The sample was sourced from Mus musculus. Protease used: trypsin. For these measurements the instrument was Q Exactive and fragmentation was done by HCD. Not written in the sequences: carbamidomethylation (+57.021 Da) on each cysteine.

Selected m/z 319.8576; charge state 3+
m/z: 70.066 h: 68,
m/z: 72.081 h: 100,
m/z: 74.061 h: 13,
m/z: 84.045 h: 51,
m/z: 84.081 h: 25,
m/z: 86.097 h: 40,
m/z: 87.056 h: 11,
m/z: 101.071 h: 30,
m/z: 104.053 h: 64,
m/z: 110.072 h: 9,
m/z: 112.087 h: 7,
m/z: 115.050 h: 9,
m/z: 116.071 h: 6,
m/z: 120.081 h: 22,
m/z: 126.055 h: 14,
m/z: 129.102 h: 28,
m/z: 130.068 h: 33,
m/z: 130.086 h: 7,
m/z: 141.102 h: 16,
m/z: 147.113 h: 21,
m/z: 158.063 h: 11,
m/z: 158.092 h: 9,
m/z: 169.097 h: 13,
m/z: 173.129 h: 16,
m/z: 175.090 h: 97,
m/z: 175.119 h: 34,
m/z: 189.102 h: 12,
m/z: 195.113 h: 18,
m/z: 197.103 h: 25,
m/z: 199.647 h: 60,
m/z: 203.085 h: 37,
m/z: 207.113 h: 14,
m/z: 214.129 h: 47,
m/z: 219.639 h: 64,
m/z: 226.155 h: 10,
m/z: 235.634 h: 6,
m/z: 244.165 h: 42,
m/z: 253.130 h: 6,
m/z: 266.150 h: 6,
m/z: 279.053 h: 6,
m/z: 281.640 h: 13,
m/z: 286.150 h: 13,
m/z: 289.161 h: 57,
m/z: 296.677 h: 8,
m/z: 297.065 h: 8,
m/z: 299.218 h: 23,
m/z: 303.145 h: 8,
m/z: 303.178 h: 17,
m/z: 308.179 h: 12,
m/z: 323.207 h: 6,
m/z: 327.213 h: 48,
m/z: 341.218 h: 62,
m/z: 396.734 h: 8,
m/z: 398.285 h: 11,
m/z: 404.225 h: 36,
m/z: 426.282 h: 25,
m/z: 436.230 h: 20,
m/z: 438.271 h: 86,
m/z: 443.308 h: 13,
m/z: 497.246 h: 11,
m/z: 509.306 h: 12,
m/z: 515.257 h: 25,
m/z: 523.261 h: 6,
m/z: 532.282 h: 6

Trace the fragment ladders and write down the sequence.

With m/z 319.8576 and charge 3+, the precursor has a neutral mass of 956.551 Da.

y ions: C-terminus first, starting mass water plus a proton (19.018):
y1 175.119: +156.101 = R
y2 303.178: +128.059 = Q
y3 404.225: +101.047 = T
y4 532.282: +128.057 = Q
Between the last y ion and the whole peptide (MH+): 425.28 = residues left unassigned

b ladder, starting at 1.007 for a proton, read from the N-terminus:
b2 214.129: +213.122 = perhaps G + R, or N + V (order unknown)
b3 327.213: +113.084 = L/I
b4 426.282: +99.069 = V

What the steps support is [213.122]LVQTQR; they leave the rest open. I and L are not distinguished.

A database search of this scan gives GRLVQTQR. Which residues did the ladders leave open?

The gap of 213.122 is GR, calculated 213.123.
The whole peptide comes to 956.552 Da, against 956.551 measured.

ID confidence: firm, 99%
Matched peaks:
imm. V 72.08
imm. T 74.06
imm. Q-NH3 84.05
imm. L/I 86.10
imm. Q 101.07
imm. R-NH3 112.09
y1-NH3 158.09
y1 175.12
b2-NH3 197.10
b2 214.13
y2-NH3 286.15
a3 299.22
y2 303.18
b3 327.21
internal LVQ 341.22
a4 398.29
y3 404.23
b4 426.28
y4-NH3 515.26
y4 532.28